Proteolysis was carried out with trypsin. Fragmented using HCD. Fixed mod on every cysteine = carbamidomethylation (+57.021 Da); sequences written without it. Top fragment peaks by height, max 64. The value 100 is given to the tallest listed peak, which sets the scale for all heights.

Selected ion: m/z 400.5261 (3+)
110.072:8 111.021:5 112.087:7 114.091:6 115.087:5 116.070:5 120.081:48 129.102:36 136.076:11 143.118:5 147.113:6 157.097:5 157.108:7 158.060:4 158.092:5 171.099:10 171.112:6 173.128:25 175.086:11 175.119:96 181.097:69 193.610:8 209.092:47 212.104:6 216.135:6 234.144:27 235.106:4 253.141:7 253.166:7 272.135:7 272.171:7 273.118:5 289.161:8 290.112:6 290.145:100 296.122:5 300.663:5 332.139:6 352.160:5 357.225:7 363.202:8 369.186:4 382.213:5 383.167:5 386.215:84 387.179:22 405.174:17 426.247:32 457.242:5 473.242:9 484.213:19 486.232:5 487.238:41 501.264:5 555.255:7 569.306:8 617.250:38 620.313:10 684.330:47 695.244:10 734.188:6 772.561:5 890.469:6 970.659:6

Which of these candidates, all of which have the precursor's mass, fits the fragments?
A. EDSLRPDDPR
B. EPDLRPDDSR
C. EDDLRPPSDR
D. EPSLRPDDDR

D, which is EPSLRPDDDR.

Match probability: 0.99
Annotated peaks: Imm-R-NH3 = 112.09, y1-H2O = 157.11, y1-NH3 = 158.09, y1 = 175.12, b2-H2O = 209.09, y2-H2O = 272.14, y2-NH3 = 273.12, y2 = 290.15, b3-H2O = 296.12, int(SLR) = 357.23, int(RPD) = 369.19, y6++ = 387.18, y3 = 405.17, int(RPDD) = 484.21, y8++ = 487.24, y5 = 617.25